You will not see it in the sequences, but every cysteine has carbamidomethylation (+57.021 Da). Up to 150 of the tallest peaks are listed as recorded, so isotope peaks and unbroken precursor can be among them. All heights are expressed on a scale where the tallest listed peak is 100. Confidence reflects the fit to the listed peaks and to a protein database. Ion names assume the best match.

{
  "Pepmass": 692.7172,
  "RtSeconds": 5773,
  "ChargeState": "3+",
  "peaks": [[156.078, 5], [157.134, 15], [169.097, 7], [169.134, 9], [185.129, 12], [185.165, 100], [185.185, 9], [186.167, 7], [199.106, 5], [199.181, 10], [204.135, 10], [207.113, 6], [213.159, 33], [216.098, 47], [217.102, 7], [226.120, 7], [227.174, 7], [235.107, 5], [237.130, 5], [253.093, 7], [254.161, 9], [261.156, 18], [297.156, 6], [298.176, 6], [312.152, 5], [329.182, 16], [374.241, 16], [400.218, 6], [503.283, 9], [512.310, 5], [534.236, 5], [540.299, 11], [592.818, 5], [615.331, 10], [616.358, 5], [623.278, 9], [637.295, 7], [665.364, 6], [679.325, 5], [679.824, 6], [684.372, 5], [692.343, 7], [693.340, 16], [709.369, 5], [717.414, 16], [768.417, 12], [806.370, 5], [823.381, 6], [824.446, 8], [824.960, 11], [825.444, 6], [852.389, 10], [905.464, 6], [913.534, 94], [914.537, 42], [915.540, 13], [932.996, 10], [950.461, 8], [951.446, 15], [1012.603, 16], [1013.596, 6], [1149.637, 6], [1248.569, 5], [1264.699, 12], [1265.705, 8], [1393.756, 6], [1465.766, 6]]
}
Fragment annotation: 204.135: y_2 +GK, 261.156: y_3 +G, 374.241: y_4 +L, 503.283: y_5 +E, 616.358: y_6 +L, 717.414: y_7 +T, 913.534: y_9 +PV, 1012.603: y_10 +V, 1264.699: y_12 +N(deam)H, 1393.756: y_13 +E, 768.417: y_15(2+) +AA, 824.960: y_16(2+) +L, 213.159: b_2 +LV, 185.165: a_2, 157.134: internal-LA-CO, 185.129: internal-LA, 216.098: internal-SQ, 253.093: internal-N(deam)H, 298.176: internal-PVT, 329.182: internal-SQL, 400.218: internal-SQLA, 186.167: a_2 isotope, 217.102: internal-SQ isotope, 914.537: y_9 isotope, 915.540: y_9 2nd isotope, 1265.705: y_12 isotope
Top hit: LVSQLAAEN(deam)HVPVTLELGGK
Est. probability: 0.95
Precursor error: +1.7 ppm | Intensity explained: 65% | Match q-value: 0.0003 | Organism: Cupriavidus metallidurans | Precursor neutral mass: 2075.130 Da | Residues the ladder does not order: L1-V2, S3-Q4, N9-H10, P12-V13, G19-K20

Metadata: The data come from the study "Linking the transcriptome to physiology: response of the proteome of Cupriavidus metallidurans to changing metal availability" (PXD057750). Organism(s): Cupriavidus metallidurans CH34. Sample conditions: medium: Tris-buffered mineral salt medium with sodium gluconate. Peptides were produced with trypsin as the protease. How were the spectra acquired? On Orbitrap Exploris 480, using HCD.